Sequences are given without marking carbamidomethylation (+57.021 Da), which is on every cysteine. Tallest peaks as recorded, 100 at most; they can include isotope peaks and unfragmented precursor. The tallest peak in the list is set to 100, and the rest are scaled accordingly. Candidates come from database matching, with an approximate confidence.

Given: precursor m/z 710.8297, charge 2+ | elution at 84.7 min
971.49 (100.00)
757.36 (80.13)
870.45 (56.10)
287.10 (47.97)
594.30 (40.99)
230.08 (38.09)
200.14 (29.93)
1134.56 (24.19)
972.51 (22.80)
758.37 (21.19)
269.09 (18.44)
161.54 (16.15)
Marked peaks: y5 594.30 | y6 +Y 757.36 | y7 +I 870.45 | y8 +T 971.49 | y9 +Y 1134.56 | b2 +DN 230.08 | b3 +G 287.10 | b3-H2O 269.09 | y6 iso1 758.37
Possible identities:
* DNGYTIYSFQGR [98%]
PTMs: none | Elemental formula: C63H89N17O21 | Cleavages seen: 6 of 11 | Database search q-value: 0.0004 | Precursor neutral mass: 1419.645 Da | Order not shown by the fragments: D1-N2, S8-R12

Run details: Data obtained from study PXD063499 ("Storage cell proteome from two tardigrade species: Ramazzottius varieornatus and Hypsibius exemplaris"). The study covers Ramazzottius varieornatus and Hypsibius exemplaris. Sample conditions: material: storage cells; treatment: starved 48 h. The enzyme used for digestion was trypsin. Instrument: Orbitrap Exploris 480; fragmentation: HCD.